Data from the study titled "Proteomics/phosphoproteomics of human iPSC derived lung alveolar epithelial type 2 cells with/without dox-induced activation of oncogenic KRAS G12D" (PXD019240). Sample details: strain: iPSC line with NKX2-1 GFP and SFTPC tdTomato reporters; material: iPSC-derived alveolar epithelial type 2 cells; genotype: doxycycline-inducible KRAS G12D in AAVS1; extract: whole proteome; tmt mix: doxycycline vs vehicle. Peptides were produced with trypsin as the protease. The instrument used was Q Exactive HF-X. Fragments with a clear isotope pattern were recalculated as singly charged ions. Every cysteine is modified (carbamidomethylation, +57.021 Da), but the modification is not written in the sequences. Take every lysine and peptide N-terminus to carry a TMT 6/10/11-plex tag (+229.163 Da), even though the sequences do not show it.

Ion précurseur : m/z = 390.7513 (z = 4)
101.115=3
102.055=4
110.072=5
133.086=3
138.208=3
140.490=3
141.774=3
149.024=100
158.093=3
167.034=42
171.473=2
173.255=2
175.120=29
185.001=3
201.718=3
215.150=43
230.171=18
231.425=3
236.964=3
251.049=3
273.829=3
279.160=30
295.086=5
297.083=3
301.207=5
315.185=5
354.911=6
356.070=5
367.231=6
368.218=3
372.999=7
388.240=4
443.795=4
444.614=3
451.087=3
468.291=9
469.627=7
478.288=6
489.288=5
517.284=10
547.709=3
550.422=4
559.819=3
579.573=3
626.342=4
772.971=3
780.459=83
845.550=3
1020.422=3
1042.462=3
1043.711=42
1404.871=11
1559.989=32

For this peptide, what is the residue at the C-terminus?
It is arginine (R).

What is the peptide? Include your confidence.
ASEPGKKR (prob. 98%)

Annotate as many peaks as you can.
102.055 Imm-E, 158.093 y1-NH3, 175.120 y1, 230.171 intact tag, 301.207 b1, 388.240 b2, 489.288 a3, 517.284 b3, 1043.711 y5, 1559.989 prec

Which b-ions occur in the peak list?
b1, b2 and b3.

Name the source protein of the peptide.
YLP motif-containing protein 1 (YLPM1, P49750), residues 2091 to 2098.